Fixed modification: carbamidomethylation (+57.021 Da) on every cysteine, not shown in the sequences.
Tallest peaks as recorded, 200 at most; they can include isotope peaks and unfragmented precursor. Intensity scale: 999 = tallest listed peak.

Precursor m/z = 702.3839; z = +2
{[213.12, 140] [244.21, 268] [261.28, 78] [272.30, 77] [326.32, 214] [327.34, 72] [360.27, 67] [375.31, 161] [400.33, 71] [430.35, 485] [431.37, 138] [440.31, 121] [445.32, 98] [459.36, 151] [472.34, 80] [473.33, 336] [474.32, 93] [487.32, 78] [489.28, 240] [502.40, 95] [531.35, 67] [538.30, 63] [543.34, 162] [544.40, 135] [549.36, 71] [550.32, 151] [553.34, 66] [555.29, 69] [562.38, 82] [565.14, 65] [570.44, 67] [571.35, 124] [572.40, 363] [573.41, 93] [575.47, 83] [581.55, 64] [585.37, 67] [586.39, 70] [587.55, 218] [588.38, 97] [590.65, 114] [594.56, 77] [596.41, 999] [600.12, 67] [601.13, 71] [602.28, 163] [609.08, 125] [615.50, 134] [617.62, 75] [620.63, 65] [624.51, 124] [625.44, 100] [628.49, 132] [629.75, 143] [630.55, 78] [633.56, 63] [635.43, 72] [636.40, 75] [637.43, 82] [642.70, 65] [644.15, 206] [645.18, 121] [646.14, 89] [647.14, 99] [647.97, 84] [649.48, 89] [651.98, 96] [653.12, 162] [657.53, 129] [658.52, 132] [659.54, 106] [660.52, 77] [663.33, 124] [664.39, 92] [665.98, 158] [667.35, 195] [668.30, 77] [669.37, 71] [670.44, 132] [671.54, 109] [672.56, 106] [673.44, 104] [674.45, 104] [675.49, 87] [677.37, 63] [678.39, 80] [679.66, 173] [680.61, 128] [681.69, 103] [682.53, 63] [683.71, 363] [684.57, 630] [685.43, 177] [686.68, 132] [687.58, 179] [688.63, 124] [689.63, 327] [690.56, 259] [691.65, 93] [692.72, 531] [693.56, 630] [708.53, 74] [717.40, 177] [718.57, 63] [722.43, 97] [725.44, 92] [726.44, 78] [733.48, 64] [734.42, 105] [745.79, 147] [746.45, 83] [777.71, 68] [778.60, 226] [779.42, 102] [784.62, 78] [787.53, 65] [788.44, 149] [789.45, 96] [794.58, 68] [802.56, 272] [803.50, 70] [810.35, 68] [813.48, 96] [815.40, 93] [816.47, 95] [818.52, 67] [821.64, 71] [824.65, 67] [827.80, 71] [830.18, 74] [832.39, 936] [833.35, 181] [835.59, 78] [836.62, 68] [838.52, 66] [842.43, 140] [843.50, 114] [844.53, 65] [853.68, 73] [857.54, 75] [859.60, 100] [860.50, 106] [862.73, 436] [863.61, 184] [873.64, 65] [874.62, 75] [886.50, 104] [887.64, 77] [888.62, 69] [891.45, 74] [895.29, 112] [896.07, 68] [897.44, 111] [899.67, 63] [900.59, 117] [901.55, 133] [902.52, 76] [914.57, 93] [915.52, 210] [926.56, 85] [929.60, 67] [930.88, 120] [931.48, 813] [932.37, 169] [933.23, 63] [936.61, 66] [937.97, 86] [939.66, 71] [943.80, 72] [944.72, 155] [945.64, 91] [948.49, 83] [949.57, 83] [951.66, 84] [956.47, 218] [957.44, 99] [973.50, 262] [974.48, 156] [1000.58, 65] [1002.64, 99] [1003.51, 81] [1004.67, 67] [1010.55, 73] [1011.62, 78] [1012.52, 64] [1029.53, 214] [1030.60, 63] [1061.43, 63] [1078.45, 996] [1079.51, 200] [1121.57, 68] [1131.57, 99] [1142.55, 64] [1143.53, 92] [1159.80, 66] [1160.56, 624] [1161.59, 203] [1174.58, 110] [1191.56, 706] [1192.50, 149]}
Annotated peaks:
596.41	y10++
1078.45	y9
832.39	y7
931.48	y8
1191.56	y10
693.56	p-H2O++
1160.56	b10
572.40	b5
473.33	b4
244.21	y2
489.28	y4
1029.53	b9
326.32	b3
915.52	b8
1161.59	b10 isotope
1079.51	y9 isotope
833.35	y7 isotope
717.40	y6
932.37	y8 isotope
602.28	y5
375.31	y3
1192.50	y10 isotope
213.12	b2
1174.58	y10-NH3
445.32	a4
815.40	y7-NH3
474.32	b4 isotope
573.41	b5 isotope
1011.62	b9-H2O
585.37	y5-NH3
1142.55	b10-H2O
718.57	y6 isotope
1030.60	b9 isotope
Candidates, best first: {"VIIFVDDLNMPK": 0.99}
Chemical formula: C65H106N14O18S; Precursor mass error: +0.2 ppm; Intensity explained: 34%

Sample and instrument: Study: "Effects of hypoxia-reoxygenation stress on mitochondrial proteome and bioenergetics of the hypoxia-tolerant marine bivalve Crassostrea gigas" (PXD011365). The biological source of the sample is Magallana gigas. Experimental condition: material: gill mitochondria; extract: phosphoprotein-enriched mitochondrial proteins. The proteins were cleaved with trypsin. Expect fragment mass errors of up to 0.5 m/z.